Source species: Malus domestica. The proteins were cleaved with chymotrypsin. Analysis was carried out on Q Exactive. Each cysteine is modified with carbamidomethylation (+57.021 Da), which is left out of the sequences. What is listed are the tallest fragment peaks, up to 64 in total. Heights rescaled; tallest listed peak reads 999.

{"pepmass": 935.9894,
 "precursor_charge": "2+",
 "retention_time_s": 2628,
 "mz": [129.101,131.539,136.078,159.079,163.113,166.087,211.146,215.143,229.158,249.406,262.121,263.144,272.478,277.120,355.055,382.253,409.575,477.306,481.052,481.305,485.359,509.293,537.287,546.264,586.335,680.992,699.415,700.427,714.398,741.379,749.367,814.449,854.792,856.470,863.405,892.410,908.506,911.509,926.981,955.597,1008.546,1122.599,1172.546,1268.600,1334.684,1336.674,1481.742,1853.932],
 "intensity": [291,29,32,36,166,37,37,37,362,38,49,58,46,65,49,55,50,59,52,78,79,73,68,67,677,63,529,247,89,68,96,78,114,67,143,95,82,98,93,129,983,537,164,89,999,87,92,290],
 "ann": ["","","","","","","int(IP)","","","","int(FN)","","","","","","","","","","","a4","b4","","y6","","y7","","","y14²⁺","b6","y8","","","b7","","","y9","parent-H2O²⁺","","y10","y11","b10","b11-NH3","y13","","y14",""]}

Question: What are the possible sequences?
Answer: KFNFPDNPPDIPGGRSL
How sure: high, 99%

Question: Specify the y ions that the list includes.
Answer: y6, y7, y8, y9, y10, y11, y13 and y14.

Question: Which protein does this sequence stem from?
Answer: AP2 domain class transcription factor (AP2D6, D5L0Z0), residues 88 to 104; it is shared, with other genes numbering 3.

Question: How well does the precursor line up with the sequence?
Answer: The theoretical value, m/z 935.9759, yields a relative error of +14.4 ppm.